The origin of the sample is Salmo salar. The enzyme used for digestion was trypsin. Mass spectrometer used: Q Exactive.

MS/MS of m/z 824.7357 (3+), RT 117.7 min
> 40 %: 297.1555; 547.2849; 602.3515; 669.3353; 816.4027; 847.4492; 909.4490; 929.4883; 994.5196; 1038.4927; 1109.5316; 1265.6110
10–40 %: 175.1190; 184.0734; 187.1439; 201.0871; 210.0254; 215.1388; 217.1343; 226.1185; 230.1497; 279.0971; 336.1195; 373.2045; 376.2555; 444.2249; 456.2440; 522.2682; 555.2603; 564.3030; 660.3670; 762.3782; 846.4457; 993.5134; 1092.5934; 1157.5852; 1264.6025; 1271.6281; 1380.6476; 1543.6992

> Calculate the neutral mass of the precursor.
(m/z − 1.00728) × 3 = 2471.185 Da.

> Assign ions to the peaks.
{"internal AE": 201.0871, "a2": 217.1343, "internal PQ": 226.1185, "internal TK": 230.1497, "internal YD": 279.0971, "internal QPA": 297.1555, "internal YDG": 336.1195, "y3": 376.2555, "internal PAQF": 444.2249, "internal PETK": 456.2440, "internal PQPAQ": 522.2682, "y5": 602.3515, "b6": 669.3353, "y6": 762.3782, "b7": 816.4027, "y7": 909.4490, "b8": 929.4883, "y8": 1038.4927, "y9": 1109.5316, "b11": 1264.6025, "y11": 1265.6110, "y12": 1380.6476, "y13": 1543.6992}

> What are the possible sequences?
{"FPQPAQFIYDGVAEFC[+57.0215]PETKK": "confident"}

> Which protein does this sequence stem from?
Saxitoxin and tetrodotoxin-binding protein 1 (LOC106611802, A0A1S3SU51), residues 183 to 203.

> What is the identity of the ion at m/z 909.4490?
The peak at m/z 909.4490 comes from y7, that is, the last 7 residues (FCPETKK), charge 1+.